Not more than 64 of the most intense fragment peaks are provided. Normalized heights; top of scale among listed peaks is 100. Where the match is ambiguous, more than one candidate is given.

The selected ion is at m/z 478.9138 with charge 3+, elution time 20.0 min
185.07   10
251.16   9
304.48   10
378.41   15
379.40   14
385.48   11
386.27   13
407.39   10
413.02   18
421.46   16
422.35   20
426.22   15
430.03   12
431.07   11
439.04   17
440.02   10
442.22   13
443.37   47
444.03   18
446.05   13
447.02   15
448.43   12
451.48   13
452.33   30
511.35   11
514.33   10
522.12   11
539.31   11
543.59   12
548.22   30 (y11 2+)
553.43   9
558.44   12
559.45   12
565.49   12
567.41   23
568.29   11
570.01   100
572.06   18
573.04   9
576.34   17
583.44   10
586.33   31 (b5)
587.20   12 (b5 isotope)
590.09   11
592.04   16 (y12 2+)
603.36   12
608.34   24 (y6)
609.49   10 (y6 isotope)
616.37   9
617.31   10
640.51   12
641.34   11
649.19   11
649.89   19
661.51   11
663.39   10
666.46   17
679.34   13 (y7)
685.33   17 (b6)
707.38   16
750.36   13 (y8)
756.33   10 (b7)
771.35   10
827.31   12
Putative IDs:
1) HDSVFVAAHTSAGK[+8.0142] (0.99)
PTMs: a heavy SILAC label on K14; Mass error: +3.7 ppm; Matched intensity: 18%; Bond coverage: 6 of 13; Species: Homo sapiens

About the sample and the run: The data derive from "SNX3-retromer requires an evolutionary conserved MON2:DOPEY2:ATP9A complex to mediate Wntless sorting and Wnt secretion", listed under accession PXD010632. Organism(s): Homo sapiens. Conditions of this sample: strain: RPE-1; material: cell lysate; extract: GFP nanotrap immunoprecipitation; silac channels: GFP (light), GFP-SNX3 (medium), GFP-SNX12 (heavy). The sample was digested using trypsin. Instrument used: LTQ Orbitrap Velos. Fragmentation used: CID. Fragments were measured at unit resolution, so match them within 0.5 m/z.